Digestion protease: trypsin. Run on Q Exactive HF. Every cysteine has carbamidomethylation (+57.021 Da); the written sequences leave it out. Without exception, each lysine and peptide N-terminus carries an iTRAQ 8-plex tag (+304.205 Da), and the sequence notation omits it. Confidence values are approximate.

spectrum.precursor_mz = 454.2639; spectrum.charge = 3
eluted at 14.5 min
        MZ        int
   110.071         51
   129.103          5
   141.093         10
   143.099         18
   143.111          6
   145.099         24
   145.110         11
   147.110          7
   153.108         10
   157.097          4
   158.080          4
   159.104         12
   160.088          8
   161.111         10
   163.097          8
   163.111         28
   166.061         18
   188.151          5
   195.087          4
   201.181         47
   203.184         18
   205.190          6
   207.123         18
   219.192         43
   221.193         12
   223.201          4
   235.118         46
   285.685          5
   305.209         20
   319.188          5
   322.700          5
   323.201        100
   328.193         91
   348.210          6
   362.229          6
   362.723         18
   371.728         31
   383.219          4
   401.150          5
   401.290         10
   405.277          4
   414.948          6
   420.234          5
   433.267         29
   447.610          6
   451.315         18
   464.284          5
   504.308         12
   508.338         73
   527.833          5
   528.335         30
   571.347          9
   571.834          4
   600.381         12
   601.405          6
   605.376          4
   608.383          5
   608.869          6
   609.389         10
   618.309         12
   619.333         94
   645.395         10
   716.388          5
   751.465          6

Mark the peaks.
323.201 = y3^2, 619.333 = b3, 508.338 = y2, 110.071 = imm. H, 371.728 = y4^2, 433.267 = b1, 305.209 = whole tag, 451.315 = y1, 504.308 = b2, 645.395 = y3, 420.234 = y5-H2O^2, 716.388 = b4, 405.277 = a1

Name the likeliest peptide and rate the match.
1. QADPHGK [confident]